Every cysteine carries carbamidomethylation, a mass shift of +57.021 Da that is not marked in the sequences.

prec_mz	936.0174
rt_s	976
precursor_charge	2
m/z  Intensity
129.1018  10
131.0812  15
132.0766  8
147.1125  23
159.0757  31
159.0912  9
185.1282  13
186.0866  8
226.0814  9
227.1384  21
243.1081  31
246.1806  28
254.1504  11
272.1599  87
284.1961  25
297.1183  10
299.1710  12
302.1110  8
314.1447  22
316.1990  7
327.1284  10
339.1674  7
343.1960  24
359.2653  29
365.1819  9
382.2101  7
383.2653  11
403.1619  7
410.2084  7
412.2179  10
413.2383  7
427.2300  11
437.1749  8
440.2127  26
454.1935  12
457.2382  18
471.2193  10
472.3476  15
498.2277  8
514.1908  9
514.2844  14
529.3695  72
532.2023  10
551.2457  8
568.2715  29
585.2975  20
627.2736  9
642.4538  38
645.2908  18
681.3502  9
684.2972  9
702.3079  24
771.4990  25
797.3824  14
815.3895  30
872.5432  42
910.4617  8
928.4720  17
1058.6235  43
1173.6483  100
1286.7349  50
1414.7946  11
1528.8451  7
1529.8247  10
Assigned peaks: y10 at 1173.6483; b3 at 272.1599; y5 at 529.3695; y11 at 1286.7349; y9 at 1058.6235; y8 at 872.5432; y6 at 642.4538; b2 at 159.0757; NQ internal at 243.1081; b6-NH3 at 568.2715; y3 at 359.2653; y2 at 246.1806; b5-NH3 at 440.2127; IGL internal at 284.1961; y7 at 771.4990; b4 at 343.1960; y1 at 147.1125; ANQ internal at 314.1447; b6 at 585.2975; b5 at 457.2382; y4 at 472.3476; a2 at 131.0812; AL internal at 185.1282; LAN internal at 299.1710; LANQ internal at 427.2300; y12 at 1414.7946; b3-H2O at 254.1504; GLIV internal at 383.2653; NQID internal at 471.2193; DWTE internal at 532.2023; y1-H2O at 129.1018; b7-NH3 at 681.3502; imm W at 159.0912; AN internal at 186.0866; DW internal at 302.1110; EIGL internal at 413.2383; DWT internal at 403.1619; y13 at 1528.8451
Plausible peptides:
1. SALANQIDWTEIGLIVK (confidence 99%)
Mods: none
Calculated monoisotopic mass: 1870.0200 Da
Precursor mass error: +0.1 ppm
Matched intensity: 76%
Cleavages seen: 15 of 16

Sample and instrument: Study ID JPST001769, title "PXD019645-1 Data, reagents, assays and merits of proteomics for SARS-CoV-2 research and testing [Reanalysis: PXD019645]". The data also served to build spectral libraries for DIA and PRM assays of SARS-CoV-2 proteins. The protein sample was treated with trypsin for digestion. Tandem mass spectra were obtained on Orbitrap Fusion Lumos.